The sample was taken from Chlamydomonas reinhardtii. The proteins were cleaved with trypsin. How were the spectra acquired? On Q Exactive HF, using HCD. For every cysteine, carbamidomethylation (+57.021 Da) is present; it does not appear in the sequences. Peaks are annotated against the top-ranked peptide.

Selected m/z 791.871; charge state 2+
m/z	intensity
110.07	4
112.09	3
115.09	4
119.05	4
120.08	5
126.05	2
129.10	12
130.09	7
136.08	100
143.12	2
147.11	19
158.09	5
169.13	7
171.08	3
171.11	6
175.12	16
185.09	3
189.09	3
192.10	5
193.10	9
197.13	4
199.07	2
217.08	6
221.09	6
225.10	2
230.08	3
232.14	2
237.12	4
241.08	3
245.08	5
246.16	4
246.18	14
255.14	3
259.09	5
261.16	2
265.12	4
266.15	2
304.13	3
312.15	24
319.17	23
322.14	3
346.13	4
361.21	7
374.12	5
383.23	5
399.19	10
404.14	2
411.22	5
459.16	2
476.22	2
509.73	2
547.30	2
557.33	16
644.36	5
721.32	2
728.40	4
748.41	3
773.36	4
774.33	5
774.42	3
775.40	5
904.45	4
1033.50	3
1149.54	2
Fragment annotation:
y1 +K 147.11
y2 +V 246.18
y3 +D 361.21
y5 +PV 557.33
y6 +S 644.36
y7 +M 775.40
y8 +E 904.45
b2 +LG 171.11
y1-H2O 129.10
y1-NH3 130.09
a2 143.12
int. PV-CO 169.13
int. SP 185.09
int. TD-CO 189.09
int. GY-CO 193.10
int. PV 197.13
int. TD-H2O 199.07
int. TD 217.08
int. GY 221.09
int. YT-CO 237.12
int. EE-H2O 241.08
int. DE 245.08
int. EE 259.09
int. YT 265.12
int. GYT-H2O 304.13
int. PVD 312.15
int. GYT 322.14
int. TDE 346.13
int. DEE 374.12
int. SPVD 399.19
int. PVDV 411.22
immonium Y 136.08
Top hit: LGYTDEEMSPVDVK
Match confidence: confident, 99%
PTMs: none | Formula: C68H107N15O26S | Explained intensity: 71% | Cleavages seen: 8 of 13 | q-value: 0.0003 | From protein: RIB72 protein (CHLRE_02g091700v5, Q8LKK4) | Location: 383-396 | Taxon: Chlamydomonas reinhardtii